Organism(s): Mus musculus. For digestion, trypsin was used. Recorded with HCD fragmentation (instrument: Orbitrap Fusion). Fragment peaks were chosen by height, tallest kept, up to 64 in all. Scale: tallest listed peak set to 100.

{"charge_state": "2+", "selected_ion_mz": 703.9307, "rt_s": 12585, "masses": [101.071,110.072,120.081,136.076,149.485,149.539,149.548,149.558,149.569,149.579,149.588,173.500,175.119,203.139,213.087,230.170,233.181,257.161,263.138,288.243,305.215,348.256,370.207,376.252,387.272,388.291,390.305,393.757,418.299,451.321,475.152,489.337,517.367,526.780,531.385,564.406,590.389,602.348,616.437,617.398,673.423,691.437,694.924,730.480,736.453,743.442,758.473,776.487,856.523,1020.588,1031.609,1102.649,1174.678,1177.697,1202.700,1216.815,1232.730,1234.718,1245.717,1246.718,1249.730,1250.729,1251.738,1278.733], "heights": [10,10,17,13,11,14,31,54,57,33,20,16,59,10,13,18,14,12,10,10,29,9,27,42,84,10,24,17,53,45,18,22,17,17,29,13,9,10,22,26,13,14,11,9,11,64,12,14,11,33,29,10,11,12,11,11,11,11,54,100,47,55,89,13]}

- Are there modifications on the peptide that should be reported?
  Yes. To be listed: a TMTpro tag on the N-terminus.

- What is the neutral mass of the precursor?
  1405.847 Da [(m/z − 1.00728) × 2].

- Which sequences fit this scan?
  (tmtpro)-ALTTITDLVR
Assignment confidence: confident, 98%
Other contenders: n/a

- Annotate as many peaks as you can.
  175.119	y1
257.161	y2-NH3
305.215	intact tag
348.256	a1
376.252	b1
387.272	y3
489.337	b2
590.389	b3
673.423	b4-H2O
691.437	b4
694.924	parent-H2O 2+
1020.588	b7
1031.609	y9
1232.730	b9

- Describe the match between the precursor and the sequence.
  Referenced to the computed m/z of 703.9305, the error is +0.2 ppm.